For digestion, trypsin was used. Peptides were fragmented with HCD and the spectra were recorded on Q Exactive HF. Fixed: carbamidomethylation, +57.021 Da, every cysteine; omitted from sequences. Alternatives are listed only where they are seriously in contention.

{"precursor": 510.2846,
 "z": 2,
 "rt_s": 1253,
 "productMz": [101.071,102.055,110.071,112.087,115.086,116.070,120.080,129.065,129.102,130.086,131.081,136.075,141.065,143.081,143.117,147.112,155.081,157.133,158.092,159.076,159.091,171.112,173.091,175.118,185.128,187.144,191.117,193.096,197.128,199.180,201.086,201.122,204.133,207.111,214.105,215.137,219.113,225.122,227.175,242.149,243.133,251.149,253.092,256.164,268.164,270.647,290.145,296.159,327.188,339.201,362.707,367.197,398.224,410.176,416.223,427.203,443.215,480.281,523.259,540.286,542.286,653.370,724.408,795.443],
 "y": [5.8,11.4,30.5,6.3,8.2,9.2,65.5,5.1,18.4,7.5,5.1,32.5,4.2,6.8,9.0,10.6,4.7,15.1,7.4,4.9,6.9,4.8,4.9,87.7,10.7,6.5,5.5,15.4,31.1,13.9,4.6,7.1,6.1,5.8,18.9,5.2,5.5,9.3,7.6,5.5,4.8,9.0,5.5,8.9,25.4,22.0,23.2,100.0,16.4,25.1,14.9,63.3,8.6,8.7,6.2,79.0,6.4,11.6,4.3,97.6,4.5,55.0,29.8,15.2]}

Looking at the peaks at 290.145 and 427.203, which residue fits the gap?
A gap of 137.058 fits histidine (H), residue mass 137.059.

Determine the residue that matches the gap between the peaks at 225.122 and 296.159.
Taking the difference yields 71.037, in agreement with alanine (A), residue mass 71.037.

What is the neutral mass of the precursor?
A neutral mass of 1018.555 Da follows from (m/z − 1.00728) × 2.

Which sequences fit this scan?
1. [Gln->pyro-Glu]-QLAALLHDR: 99%

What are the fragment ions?
175.118 y1
290.145 y2
427.203 y3
540.286 y4
270.647 y4^2
653.370 y5
327.188 y5^2
724.408 y6
362.707 y6^2
795.443 y7
398.224 y7^2
225.122 b2
296.159 b3
367.197 b4
480.281 b5
158.092 y1-NH3
410.176 y3-NH3
523.259 y4-NH3
207.111 b2-H2O
197.128 a2
268.164 a3
339.201 a4
115.086 int. AA-CO
143.081 int. AA
157.133 int. LA-CO
185.128 int. LA
199.180 int. LL-CO
227.175 int. LL
251.149 int. LH
253.092 int. HD
256.164 int. LAA
101.071 Q immonium
110.071 H immonium
112.087 R-NH3 immonium

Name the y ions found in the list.
y1, y2, y3, y4, y5, y6 and y7.

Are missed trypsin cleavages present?
There are none.

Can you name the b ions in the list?
b2, b3, b4 and b5.